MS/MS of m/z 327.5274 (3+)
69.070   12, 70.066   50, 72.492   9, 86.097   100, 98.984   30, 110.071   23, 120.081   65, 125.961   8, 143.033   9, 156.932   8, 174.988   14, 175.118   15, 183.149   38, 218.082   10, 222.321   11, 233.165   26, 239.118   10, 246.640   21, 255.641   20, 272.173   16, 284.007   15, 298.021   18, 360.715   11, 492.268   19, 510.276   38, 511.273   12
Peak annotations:
86.10 imm L/I
120.08 imm F
70.07 imm P
510.28 y4
233.17 a2
110.07 imm H
246.64 y4-H2O^2+
255.64 y4^2+
492.27 y4-H2O
272.17 y2
175.12 y1
360.72 y6^2+
Best hit: IFPIHTPR, 98%
Modifications: none; Formula: C47H73N13O10; Mass error: +0.0 ppm; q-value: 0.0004; From protein: Large ribosomal subunit protein bL19 (rplS, Q04K32); Protein positions: 73-80; Measured neutral mass: 979.560 Da; Residues the ladder does not order: I1-F2, P3-I4, H5-T6

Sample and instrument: The study's record names Streptococcus pneumoniae TIGR4 and Streptococcus pneumoniae D39. Digestion was done with trypsin. Tandem mass spectra were obtained on Q Exactive HF by means of HCD fragmentation.